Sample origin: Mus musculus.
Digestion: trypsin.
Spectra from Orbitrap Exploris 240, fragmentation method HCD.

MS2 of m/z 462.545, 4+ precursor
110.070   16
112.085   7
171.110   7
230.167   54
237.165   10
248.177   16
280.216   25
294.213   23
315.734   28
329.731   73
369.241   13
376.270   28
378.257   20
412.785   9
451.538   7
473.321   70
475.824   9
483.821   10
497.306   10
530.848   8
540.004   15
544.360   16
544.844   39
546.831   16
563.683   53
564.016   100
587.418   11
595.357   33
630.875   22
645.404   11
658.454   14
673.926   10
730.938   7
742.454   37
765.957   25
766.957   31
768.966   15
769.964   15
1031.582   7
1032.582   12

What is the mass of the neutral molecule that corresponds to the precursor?
Neutral mass = 4 × (m/z − 1.00728) = 1846.151 Da.

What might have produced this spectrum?
[+229.1629]-K[+229.1629]APPPRPTAPK[+229.1629]
Confidence: 0.99

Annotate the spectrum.
immonium R-NH3 at 112.085; whole tag at 230.167; y2^2 at 237.165; b1^2 at 294.213; b2^2 at 329.731; b6^3 at 369.241; y1 at 376.270; b3^2 at 378.257; y2 at 473.321; y3 at 544.360; b6-NH3^2 at 544.844; y8^2 at 546.831; b1 at 587.418; y9^2 at 595.357; y10^2 at 630.875; y4 at 645.404; b2 at 658.454; y5 at 742.454